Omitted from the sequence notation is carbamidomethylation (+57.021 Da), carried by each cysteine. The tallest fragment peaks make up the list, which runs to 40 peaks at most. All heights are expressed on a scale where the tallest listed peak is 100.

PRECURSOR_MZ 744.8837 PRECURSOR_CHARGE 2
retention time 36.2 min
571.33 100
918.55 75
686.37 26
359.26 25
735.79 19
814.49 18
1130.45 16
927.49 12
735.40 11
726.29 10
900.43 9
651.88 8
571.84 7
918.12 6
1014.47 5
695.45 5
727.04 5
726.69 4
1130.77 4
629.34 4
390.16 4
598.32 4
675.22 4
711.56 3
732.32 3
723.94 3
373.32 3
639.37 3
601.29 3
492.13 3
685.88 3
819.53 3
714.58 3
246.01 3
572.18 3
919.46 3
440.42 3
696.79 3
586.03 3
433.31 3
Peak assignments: {"246.01": "y2", "359.26": "y3", "571.33": "y5", "651.88": "y12++", "675.22": "b7", "686.37": "y6", "695.45": "y13++", "735.79": "precursor-H2O++", "814.49": "y7", "900.43": "b9-H2O", "918.55": "b9", "919.46": "b9 M+1", "927.49": "y8", "1014.47": "y9", "1130.45": "b11"}
Best match: VSNSSSLKDPDLAR [0.99]
Modifications: none | Calculated mass: 1487.7580 Da | Explained intensity: 76% | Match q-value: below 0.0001 | Measured neutral mass: 1487.753 Da | Order not shown by the fragments: N3-S5, P10-D11, A13-R14

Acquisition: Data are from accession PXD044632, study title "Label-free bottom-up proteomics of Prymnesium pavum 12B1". Source species: Prymnesium parvum. Sample details: strain: 12B1; material: lyophilized cell pellet; extract: tryptic peptides (urea/SDS lysate). The digest was prepared with trypsin. Acquisition: CID on Orbitrap Fusion. Expect fragment mass errors of up to 0.5 m/z.